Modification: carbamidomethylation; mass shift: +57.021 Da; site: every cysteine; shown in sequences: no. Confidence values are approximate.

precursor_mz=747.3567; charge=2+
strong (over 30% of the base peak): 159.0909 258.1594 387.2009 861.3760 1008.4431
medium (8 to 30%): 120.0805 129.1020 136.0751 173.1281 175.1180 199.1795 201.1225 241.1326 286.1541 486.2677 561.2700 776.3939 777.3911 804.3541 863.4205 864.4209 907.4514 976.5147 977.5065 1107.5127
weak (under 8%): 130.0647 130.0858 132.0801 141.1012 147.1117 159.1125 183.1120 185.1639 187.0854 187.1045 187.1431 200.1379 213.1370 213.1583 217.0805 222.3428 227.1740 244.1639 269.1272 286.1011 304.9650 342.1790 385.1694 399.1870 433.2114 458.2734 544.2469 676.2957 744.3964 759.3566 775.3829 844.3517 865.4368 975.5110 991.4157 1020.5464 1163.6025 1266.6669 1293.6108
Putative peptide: SIWVFGGADQSGNR
Reliability: 99%
Not ruled out: none in contention
Modified residues: none; Calculated mass: 1492.7059 Da; Error: -4.7 ppm; Matched intensity: 67%; Bond coverage: 9 of 13; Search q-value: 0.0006; Stretches of unproven order: S1-I2, G7-A8, S11-N13
Fragment matches: 159.0909 -> imm W, 1008.4431 -> y10, 861.3760 -> y9, 387.2009 -> b3, 258.1594 -> int(WV-28), 173.1281 -> a2, 1107.5127 -> y11, 201.1225 -> b2, 561.2700 -> y5, 175.1180 -> y1, 120.0805 -> imm F, 286.1541 -> int(WV), 804.3541 -> y8, 486.2677 -> b4, 676.2957 -> y6, 183.1120 -> b2-18, 433.2114 -> y4, 991.4157 -> y10-17, 544.2469 -> y5-17, 458.2734 -> a4, 844.3517 -> y9-17

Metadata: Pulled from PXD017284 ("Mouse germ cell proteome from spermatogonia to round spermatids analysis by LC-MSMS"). The biological source of the sample is Mus musculus. Sample details: material: male germ cells; fraction: fraction 4. Digestion was done with trypsin. MS instrument: Q Exactive HF | fragmentation: HCD.